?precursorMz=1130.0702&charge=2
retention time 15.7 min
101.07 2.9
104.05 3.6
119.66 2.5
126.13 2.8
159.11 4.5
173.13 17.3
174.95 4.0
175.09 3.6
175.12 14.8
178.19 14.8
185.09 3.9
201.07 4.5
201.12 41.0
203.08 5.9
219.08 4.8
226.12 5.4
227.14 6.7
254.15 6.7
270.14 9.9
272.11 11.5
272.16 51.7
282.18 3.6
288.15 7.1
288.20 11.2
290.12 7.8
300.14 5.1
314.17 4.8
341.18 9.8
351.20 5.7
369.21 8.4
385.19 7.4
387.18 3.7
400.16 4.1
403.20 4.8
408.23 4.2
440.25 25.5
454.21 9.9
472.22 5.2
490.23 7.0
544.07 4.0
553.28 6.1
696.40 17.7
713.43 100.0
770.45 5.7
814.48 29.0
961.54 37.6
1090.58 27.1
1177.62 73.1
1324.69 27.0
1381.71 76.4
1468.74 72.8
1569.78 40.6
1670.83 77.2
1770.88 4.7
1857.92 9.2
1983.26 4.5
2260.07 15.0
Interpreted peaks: y1 +R at 175.12, y2 +L at 288.20, y6 at 713.43, y7 +T at 814.48, y8 +F at 961.54, y9 +E at 1090.58, y10 +S at 1177.62, y11 +F at 1324.69, y12 +G at 1381.71, y13 +S at 1468.74, y14 +T at 1569.78, y15 +T at 1670.83, b2 +SL at 201.12, b3 +A at 272.16, b4 +M at 403.20, b5 +S at 490.23, y6-NH3 at 696.40, b3-H2O at 254.15, b4-H2O at 385.19, b5-H2O at 472.22, a2 at 173.13, internal AM-CO at 175.09, internal MS-H2O at 201.07, internal AM at 203.08, internal MS at 219.08, internal PQ at 226.12, internal SVT-H2O at 270.14, internal AMS-H2O at 272.11, internal SVT at 288.15, internal AMS at 290.12, immonium Q at 101.07, immonium M at 104.05
Candidate: SLAMSVTTSGFSEFTPQSILR, firm, 99%
Modified residues: none; Chemical formula: C99H159N25O33S; Precursor error: +0.2 ppm; Bond coverage: 16 of 20; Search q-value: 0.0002; Neutral mass: 2258.126 Da; Stretches of unproven order: S1-L2, P16-I19

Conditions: Sample details: material: cells. Enzyme used for proteolysis: trypsin. Instrument for these spectra: Orbitrap Fusion Lumos.